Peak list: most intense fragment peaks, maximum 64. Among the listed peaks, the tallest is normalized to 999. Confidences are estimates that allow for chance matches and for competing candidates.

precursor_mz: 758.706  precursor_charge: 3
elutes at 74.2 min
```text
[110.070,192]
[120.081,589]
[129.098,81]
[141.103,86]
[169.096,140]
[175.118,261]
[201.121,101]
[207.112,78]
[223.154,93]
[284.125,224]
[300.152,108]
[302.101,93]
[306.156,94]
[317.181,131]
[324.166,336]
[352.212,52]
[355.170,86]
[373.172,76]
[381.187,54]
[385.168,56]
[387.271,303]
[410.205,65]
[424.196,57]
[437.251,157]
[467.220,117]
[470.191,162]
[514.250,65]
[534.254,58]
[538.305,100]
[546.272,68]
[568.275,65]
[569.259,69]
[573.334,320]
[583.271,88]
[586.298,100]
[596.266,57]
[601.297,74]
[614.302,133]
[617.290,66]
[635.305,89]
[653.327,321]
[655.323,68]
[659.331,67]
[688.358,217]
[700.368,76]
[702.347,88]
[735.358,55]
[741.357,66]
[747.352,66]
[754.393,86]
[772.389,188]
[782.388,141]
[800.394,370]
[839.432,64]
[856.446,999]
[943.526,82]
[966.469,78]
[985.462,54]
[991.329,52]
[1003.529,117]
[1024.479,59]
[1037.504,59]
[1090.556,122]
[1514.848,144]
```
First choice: SVHLTDFPSAESFPADADLVR - confident, 99%
Monoisotopic mass: 2273.0964 Da | Backbone bonds with an ion: 12 of 20 | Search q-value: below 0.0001 | From protein: Isoleucine--tRNA ligase (ileS, Q8NNP0) | Protein positions: 803-823 | Measured neutral mass: 2273.096 Da | Stretches of unproven order: S1-H3, P8-E11, P14-A15, A17-D18, L19-V20
Annotation: 110.070 (Imm-H), 120.081 (Imm-F), 169.096 (b2-H2O), 175.118 (y1), 284.125 (internal PAD), 302.101 (internal DAD), 306.156 (b3-H2O), 324.166 (b3), 385.168 (internal PSAE), 387.271 (y3), 437.251 (b4), 470.191 (internal PADAD), 538.305 (b5), 573.334 (y5), 583.271 (internal PADADL), 601.297 (y11-H2O(2+)), 635.305 (b6-H2O), 653.327 (b6), 688.358 (y6), 782.388 (b7-H2O), 800.394 (b7), 839.432 (y8-NH3), 856.446 (y8), 966.469 (b9-H2O), 1003.529 (y9), 1037.504 (b10-H2O), 1090.556 (y10)

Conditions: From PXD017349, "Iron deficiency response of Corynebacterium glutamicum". organism=Corynebacterium glutamicum ATCC 13032. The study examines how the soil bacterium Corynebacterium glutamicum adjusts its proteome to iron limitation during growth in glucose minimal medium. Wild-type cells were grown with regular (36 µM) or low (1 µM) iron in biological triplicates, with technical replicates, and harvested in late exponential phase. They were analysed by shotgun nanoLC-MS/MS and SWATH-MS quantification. The proteins underwent trypsin digestion. Note that the instrument was TripleTOF 6600.